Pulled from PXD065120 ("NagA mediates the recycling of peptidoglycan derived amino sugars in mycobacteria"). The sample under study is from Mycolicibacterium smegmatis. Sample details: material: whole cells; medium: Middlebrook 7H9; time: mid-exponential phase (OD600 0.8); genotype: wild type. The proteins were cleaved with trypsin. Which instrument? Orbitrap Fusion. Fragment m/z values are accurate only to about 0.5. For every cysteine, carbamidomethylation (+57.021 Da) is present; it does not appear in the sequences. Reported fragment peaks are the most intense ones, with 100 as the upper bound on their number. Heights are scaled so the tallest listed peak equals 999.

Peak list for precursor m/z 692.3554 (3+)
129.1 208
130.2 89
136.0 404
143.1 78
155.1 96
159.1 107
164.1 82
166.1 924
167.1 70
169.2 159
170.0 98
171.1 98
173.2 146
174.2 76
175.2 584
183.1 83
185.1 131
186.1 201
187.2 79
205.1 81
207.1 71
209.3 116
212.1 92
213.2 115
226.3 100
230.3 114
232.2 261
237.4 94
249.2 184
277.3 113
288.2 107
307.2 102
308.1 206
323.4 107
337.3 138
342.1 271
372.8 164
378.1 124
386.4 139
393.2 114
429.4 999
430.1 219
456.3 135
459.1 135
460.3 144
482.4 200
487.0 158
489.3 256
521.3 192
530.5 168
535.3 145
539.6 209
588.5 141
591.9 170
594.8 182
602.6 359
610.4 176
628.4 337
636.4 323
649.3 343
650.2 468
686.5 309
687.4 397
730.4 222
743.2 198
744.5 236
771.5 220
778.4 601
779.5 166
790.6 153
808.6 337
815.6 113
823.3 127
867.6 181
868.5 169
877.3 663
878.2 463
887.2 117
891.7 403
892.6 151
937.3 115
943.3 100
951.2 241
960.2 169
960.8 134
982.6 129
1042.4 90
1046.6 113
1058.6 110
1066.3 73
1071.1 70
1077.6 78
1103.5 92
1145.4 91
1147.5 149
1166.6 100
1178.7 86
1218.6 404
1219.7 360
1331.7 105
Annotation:
| m/z | ion |
|---|---|
| 175.2 | y1 |
| 166.1 | y2++ |
| 460.3 | y3 |
| 744.5 | y6 |
| 372.8 | y6++ |
| 429.4 | y7++ |
| 487.0 | y8++ |
| 649.3 | y11++ |
| 771.5 | y13++ |
| 277.3 | b2 |
| 778.4 | b6 |
| 1103.5 | b9 |
| 1218.6 | b10 |
| 1331.7 | b11 |
| 808.6 | b14++ |
| 951.2 | b16++ |
| 249.2 | a2 |
| 686.5 | precursor-H2O+++ |
| 136.0 | imm(Y) |
| 779.5 | b6 13C |
| 1219.7 | b10 13C |
Suggested sequence: YLTREDVPEDIVANERR (0.99)
Molecular formula: C88H143N27O31
Monoisotopic mass: 2074.0443 Da
Explained intensity: 35%
Bonds covered: 9 of 16
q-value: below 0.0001
Species: Mycolicibacterium smegmatis
Neutral mass: 2074.044 Da
Residues the ladder does not order: Y1-L2, T3-R4, E5-D6, V7-E9, V12-N14